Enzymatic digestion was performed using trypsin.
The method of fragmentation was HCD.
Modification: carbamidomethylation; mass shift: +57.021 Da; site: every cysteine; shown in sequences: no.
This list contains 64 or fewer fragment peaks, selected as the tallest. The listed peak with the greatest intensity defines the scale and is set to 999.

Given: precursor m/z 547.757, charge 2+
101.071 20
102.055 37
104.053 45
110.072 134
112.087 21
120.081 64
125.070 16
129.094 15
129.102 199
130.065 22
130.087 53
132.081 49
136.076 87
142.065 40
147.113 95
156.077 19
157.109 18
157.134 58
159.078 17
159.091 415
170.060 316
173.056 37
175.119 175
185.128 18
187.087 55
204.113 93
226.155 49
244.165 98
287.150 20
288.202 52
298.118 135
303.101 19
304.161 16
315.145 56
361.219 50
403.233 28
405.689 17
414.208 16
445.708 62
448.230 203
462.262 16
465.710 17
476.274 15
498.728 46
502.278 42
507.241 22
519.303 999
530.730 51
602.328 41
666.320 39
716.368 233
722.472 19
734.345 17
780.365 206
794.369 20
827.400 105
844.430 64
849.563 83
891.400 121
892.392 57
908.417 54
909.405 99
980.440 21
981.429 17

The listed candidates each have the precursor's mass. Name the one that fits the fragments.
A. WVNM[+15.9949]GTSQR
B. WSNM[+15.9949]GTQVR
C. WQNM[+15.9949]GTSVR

WQNM[+15.9949]GTSVR, candidate C.

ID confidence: confident, 99%
What each peak is: 159.091 = immonium W; 716.368 = y7-CH4SO; 780.365 = y7; 175.119 = y1; 298.118 = b2-NH3; 891.400 = y8-NH3; 844.430 = y8-CH4SO; 445.708 = y8-H2O++; 315.145 = b2; 908.417 = y8; 361.219 = y3; 104.053 = immonium M; 602.328 = y6-CH4SO; 666.320 = y6; 112.087 = immonium R-NH3; 101.071 = immonium Q; 287.150 = a2; 157.109 = y1-H2O; 462.262 = y4